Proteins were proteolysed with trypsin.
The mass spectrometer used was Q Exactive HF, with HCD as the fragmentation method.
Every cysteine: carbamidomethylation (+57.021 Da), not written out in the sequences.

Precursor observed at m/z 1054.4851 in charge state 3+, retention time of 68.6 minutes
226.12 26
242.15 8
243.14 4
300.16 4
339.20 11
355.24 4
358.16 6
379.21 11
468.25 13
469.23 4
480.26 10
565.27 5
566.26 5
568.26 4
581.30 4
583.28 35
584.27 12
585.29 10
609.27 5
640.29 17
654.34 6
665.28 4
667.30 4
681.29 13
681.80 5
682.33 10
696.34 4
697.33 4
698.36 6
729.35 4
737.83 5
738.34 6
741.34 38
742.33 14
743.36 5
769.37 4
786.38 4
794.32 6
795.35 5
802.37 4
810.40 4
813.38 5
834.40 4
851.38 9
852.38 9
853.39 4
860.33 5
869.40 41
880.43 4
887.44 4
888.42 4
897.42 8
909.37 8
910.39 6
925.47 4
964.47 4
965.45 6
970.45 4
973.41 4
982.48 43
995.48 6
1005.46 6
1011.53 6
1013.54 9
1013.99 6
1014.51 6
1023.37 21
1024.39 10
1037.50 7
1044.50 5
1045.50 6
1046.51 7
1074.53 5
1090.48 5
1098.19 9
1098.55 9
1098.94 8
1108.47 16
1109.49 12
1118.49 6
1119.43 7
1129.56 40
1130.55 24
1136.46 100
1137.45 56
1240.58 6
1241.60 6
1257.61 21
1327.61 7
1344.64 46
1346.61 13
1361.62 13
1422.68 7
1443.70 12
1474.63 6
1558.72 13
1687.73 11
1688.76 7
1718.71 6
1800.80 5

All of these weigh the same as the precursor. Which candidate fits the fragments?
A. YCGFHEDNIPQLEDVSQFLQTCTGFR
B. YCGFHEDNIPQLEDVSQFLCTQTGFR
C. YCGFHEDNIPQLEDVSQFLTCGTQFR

Option A. Ion matches (b and y): 19 for A, 17 for B and 15 for C.

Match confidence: 0.99
What each peak is: PQ internal at 226.12; QL internal at 242.15; IPQ internal at 339.20; LED internal at 358.16; y3 at 379.21; PQLE internal at 468.25; y4 at 480.26; y9^2 at 565.27; PQLED internal at 583.28; y5 at 640.29; b11^2 at 681.29; b12^2 at 737.83; b12^2 13C at 738.34; y6 at 741.34; y7-18 at 851.38; y7-17 at 852.38; y7 at 869.40; y8-18 at 964.47; y8-17 at 965.45; y8 at 982.48; b8 at 1023.37; b18^2 at 1090.48; b9-17 at 1119.43; y9 at 1129.56; b9 at 1136.46; y10-17 at 1240.58; y10 at 1257.61; y11-17 at 1327.61; y11 at 1344.64; y12 at 1443.70; b12 at 1474.63; y13 at 1558.72; b14 at 1718.71